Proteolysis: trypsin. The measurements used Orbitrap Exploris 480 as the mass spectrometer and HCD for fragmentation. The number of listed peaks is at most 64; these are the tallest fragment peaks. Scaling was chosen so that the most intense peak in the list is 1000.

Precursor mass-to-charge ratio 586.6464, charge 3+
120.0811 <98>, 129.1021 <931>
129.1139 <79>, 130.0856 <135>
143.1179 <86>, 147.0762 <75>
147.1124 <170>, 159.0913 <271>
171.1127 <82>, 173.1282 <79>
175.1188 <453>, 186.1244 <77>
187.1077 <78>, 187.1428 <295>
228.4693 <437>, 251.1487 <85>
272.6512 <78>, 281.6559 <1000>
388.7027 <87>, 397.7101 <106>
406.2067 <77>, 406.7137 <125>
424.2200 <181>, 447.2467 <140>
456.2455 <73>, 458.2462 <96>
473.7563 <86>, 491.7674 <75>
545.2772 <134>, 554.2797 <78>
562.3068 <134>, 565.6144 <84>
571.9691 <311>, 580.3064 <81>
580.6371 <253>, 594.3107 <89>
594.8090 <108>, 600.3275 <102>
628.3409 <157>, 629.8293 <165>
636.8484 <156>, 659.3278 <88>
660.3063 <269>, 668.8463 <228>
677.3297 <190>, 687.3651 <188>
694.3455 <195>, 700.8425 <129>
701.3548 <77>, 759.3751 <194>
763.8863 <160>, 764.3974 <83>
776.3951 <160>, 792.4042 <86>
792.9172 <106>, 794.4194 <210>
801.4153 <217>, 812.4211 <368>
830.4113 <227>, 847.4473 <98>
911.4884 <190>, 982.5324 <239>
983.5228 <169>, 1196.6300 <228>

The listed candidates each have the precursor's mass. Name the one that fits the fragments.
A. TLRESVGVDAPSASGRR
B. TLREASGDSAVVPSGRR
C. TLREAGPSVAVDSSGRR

TLREAGPSVAVDSSGRR, option C.

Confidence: very high, 99%
Peak labels: R immonium = 129.11, int(VA-CO) = 143.12, int(VA) = 171.11, y1 = 175.12, b3²⁺ = 186.12, int(SV) = 187.11, a2 = 187.14, y5-H2O²⁺ = 272.65, y5²⁺ = 281.66, y7²⁺ = 388.70, b8-H2O²⁺ = 397.71, b8²⁺ = 406.71, y8²⁺ = 424.22, b9-H2O²⁺ = 447.25, b9²⁺ = 456.25, y4-NH3 = 458.25, y9²⁺ = 473.76, b10²⁺ = 491.77, y5-NH3 = 545.28, y5 = 562.31, precursor-H2O³⁺ = 580.64, y12²⁺ = 594.31, y12²⁺ iso1 = 594.81, b6 = 628.34, y13²⁺ = 629.83, y6-H2O = 659.33, y6-NH3 = 660.31, y6 = 677.33, y14²⁺ = 694.35, y7-NH3 = 759.38, y15-NH3²⁺ = 763.89, y7 = 776.40, b16²⁺ = 792.40, b8-H2O = 794.42, b8 = 812.42, y8-NH3 = 830.41, y8 = 847.45, b9 = 911.49, b10 = 982.53, b12 = 1196.63